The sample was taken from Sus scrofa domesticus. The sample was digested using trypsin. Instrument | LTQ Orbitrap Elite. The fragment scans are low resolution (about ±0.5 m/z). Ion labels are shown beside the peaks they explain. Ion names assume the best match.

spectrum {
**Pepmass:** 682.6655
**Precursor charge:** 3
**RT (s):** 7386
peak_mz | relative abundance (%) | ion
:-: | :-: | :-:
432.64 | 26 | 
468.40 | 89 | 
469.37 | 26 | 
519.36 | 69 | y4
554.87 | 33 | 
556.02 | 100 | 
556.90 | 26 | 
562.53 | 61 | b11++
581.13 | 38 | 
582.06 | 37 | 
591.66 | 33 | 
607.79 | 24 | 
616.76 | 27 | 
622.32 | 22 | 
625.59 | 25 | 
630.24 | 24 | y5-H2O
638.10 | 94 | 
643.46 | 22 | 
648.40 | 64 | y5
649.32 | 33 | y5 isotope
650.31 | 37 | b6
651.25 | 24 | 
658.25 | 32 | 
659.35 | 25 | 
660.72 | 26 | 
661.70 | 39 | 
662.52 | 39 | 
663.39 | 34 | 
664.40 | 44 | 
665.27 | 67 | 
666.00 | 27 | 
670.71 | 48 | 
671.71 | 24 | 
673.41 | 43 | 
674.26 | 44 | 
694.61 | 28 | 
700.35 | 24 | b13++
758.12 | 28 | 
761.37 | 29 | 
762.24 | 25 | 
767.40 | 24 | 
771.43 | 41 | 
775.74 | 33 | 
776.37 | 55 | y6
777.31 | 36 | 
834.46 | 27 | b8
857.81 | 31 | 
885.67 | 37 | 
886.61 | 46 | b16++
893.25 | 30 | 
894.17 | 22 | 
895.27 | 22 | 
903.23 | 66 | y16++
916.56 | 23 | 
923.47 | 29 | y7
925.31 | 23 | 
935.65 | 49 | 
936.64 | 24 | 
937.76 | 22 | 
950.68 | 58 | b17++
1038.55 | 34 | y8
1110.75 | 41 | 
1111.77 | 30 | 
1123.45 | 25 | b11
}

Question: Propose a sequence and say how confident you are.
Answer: LKPDPVALCADFQEDEQK
Conf.: high

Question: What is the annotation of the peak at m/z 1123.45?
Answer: The peak at m/z 1123.45 is assigned to b11, which represents the first 11 residues (LKPDPVALCAD), charge 1+.

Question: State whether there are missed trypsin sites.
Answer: Missed sites: 0.

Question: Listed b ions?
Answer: b6, b8, b11, b13, b16 and b17.